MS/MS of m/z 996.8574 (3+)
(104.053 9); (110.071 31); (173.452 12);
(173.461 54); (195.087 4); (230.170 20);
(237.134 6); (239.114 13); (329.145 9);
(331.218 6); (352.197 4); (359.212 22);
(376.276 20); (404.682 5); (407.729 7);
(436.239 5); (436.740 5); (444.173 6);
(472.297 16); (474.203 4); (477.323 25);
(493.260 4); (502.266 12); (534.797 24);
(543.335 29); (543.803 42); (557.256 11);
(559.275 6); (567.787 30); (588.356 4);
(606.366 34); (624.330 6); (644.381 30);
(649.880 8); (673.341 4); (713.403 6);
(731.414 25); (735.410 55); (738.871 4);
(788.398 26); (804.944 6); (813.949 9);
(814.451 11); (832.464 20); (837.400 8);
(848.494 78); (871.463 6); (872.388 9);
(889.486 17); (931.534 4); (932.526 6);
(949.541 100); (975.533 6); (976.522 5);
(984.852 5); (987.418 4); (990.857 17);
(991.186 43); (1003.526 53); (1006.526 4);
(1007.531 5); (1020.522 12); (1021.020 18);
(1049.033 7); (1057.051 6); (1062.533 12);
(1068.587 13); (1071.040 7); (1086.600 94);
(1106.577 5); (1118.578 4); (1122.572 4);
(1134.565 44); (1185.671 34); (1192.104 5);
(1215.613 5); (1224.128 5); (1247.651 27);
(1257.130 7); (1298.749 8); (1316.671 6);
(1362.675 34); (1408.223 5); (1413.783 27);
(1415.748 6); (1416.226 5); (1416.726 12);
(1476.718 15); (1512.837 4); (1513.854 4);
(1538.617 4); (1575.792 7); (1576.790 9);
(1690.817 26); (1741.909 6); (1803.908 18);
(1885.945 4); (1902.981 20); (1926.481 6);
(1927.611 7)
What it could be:
  (tmt)-ELATSTGNMLDNVDLVHTLEETK(tmt) [0.99]
PTMs: a TMT 6/10/11-plex tag on the N-terminus and a TMT 6/10/11-plex tag on K23; Chemical formula: C122[13C]8H216N30[15N]2O45S; Theoretical neutral mass: 2987.5527 Da; Mass error: -0.8 ppm; Intensity explained: 79%; Cleavages seen: 22 of 22; Taxon: Homo sapiens; Neutral mass: 2987.550 Da
Labelled peaks:
| m/z | ion |
|---|---|
| 104.053 | immonium M |
| 110.071 | immonium H |
| 230.170 | whole tag |
| 237.134 | VH internal |
| 239.114 | HT internal |
| 329.145 | DNV internal |
| 331.218 | a1 |
| 352.197 | HTL internal |
| 359.212 | b1 |
| 376.276 | y1 |
| 444.173 | DNVD internal |
| 472.297 | b2 |
| 474.203 | NMLD internal |
| 477.323 | y2 |
| 534.797 | y7-18^2 |
| 543.335 | b3 |
| 543.803 | y7^2 |
| 588.356 | y3-18 |
| 606.366 | y3 |
| 644.381 | b4 |
| 649.880 | y9^2 |
| 713.403 | b5-18 |
| 731.414 | b5 |
| 735.410 | y4 |
| 804.944 | y12-18^2 |
| 813.949 | y12^2 |
| 814.451 | b6-18 |
| 832.464 | b6 |
| 848.494 | y5 |
| 871.463 | y13^2 |
| 889.486 | b7 |
| 931.534 | y6-18 |
| 949.541 | y6 |
| 975.533 | a8 |
| 990.857 | parent-18^3 |
| 991.186 | parent-17^3 |
| 1003.526 | b8 |
| 1020.522 | b17^2 |
| 1021.020 | b17^2 iso1 |
| 1062.533 | b18-17^2 |
| 1068.587 | y7-18 |
| 1071.040 | b18^2 |
| 1086.600 | y7 |
| 1106.577 | a9 |
| 1118.578 | b19-18^2 |
| 1134.565 | b9 |
| 1185.671 | y8 |
| 1192.104 | b20^2 |
| 1247.651 | b10 |
| 1298.749 | y9 |
| 1362.675 | b11 |
| 1413.783 | y10 |
| 1476.718 | b12 |
| 1512.837 | y11 |
| 1575.792 | b13 |
| 1576.790 | b13 iso1 |
| 1690.817 | b14 |
| 1741.909 | y13 |
| 1803.908 | b15 |
| 1885.945 | b16-17 |
| 1902.981 | b16 |

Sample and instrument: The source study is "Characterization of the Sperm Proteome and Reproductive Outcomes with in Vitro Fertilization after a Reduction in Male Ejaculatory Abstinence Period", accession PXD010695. Derived from Homo sapiens. Enzyme used for proteolysis: trypsin. The instrument in this experiment was Orbitrap Fusion; ions were fragmented by HCD.